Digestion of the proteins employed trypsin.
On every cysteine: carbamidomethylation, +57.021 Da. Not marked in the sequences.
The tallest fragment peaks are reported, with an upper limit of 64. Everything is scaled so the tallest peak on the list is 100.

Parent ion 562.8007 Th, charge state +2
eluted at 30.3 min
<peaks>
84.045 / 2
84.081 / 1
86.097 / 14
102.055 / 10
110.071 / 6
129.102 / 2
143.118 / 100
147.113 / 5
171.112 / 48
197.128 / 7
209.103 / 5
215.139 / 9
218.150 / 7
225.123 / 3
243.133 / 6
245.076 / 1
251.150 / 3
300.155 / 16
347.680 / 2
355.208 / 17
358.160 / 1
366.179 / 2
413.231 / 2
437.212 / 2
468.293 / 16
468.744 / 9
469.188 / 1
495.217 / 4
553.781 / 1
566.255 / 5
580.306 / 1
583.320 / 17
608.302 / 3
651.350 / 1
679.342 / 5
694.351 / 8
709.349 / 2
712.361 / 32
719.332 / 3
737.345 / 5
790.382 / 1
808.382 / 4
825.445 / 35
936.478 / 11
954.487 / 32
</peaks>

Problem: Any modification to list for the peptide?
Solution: Negative.

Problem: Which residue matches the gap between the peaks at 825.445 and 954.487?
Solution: Taking the difference yields 129.042, in agreement with glutamate (E), residue mass 129.043.

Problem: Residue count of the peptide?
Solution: Length: 10 residues.

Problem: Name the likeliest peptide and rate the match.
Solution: GIELEDLHAK (prob. 99%)

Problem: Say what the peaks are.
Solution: y_1 147.113 | y_2 218.150 | y_3 355.208 | y_4 468.293 | y_5 583.320 | y_6 712.361 | y_7 825.445 | y_7^2 413.231 | y_8 954.487 | b_2 171.112 | b_3 300.155 | y_1-H2O 129.102 | y_6-H2O 694.351 | y_6-H2O^2 347.680 | y_8-H2O 936.478 | y_8-H2O^2 468.744 | a_2 143.118 | internal HA 209.103 | internal IE-CO 215.139 | internal IE-H2O 225.123 | internal IE 243.133 | internal ED 245.076 | internal LH 251.150 | internal LED 358.160 | internal DLH 366.179 | internal DLHA 437.212 | internal EDLH 495.217 | imm(E-H2O) 84.045 | imm(K-NH3) 84.081 | imm(L/I) 86.097 | imm(E) 102.055 | imm(H) 110.071

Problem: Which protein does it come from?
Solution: Valine--tRNA ligase, mitochondrial (SMACR_05409, A0A8S8ZMW2), residues 702 to 711.

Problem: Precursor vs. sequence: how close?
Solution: The m/z calculates to 562.8009, so the error is -0.4 ppm.

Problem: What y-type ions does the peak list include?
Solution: y1, y2, y3, y4, y5, y6, y7 and y8.

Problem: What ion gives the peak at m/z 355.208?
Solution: m/z 355.208 is labelled y_3, which refers to the last 3 residues (HAK), charge 1+.